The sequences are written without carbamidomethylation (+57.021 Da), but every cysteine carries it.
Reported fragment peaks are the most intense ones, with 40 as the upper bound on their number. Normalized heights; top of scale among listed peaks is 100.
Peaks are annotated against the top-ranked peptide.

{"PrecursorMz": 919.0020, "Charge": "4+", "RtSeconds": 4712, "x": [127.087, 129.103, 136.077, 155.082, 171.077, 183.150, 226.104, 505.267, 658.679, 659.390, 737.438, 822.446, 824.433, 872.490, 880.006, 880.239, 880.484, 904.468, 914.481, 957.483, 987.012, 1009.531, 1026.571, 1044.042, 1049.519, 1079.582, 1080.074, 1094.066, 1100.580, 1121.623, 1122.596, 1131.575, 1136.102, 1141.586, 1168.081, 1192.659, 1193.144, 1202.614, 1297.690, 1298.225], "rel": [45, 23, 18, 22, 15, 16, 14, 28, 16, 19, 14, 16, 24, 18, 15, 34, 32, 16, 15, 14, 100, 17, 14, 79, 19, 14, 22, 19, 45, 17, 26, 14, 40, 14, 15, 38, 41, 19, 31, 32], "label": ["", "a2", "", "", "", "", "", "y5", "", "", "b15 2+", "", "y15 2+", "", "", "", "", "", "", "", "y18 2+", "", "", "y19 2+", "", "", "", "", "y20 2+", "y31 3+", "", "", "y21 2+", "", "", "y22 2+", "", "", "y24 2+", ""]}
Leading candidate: VGPGPIVETKTPILAINPIDRPGEPENLHIAETGK (toss-up, 60%)
Neutral mass: 3671.979 Da

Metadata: The study covers Anolis carolinensis and Pogona vitticeps. Experimental condition: material: back skin. The digesting enzyme was trypsin. Fragment spectra were generated by HCD and measured on Orbitrap Exploris 480.